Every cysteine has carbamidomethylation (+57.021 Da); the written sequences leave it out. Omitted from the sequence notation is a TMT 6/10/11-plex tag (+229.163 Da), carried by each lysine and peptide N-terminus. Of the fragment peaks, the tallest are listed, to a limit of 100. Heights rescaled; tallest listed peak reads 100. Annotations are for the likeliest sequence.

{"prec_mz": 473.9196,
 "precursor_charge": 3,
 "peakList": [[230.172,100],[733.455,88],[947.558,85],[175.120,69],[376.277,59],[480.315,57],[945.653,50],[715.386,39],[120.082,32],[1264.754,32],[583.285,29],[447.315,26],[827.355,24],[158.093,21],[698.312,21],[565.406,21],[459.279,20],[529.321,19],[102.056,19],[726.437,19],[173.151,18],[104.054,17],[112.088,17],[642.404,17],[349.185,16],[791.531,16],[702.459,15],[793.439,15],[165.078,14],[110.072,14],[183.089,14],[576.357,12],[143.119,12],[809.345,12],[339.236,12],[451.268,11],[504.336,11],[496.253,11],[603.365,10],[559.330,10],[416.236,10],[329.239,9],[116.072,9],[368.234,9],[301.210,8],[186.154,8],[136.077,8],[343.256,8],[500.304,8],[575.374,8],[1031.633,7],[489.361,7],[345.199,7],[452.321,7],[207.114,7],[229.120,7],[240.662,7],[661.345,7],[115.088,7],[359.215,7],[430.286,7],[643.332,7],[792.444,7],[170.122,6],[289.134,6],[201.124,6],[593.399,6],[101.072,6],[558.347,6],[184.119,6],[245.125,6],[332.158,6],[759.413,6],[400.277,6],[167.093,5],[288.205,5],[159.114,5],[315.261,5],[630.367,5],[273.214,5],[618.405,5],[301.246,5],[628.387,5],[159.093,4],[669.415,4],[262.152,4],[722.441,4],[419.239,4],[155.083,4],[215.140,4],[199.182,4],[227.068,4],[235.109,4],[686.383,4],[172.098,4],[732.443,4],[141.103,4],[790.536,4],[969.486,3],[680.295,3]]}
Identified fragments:
ion	m/z
y1	175.120
y2	262.152
y3	349.185
y4	496.253
y5	583.285
y6	698.312
y7	827.355
b1^2+	184.119
b2	480.315
b2^2+	240.662
b3	593.399
b4	722.441
b5^2+	419.239
y1-17	158.093
y2-17	245.125
y3-17	332.158
y7-18	809.345
a1	339.236
a2	452.321
a3	565.406
immonium E	102.056
immonium H	110.072
immonium R-17	112.088
immonium F	120.082
cleaved tag	230.172
Hits:
#1 HLIEDSFSSR (prob. 99%)
PTMs: only the fixed ones
Chemical formula: C59[13C]4H99N16[15N]O20
Calculated mass: 1418.7357 Da
Mass error: +0.9 ppm
Backbone bonds with an ion: 9 of 9
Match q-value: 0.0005
Taxon: Cupriavidus necator
Observed mass: 1418.737 Da

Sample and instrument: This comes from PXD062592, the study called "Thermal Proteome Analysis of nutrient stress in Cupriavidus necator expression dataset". Material from Cupriavidus necator H16 was analysed. Recorded for this sample: strain: H16; material: cells. Digestion: trypsin. Analysis was carried out on Q Exactive. Where isotope peaks gave a fragment's charge, it was converted to its singly charged m/z.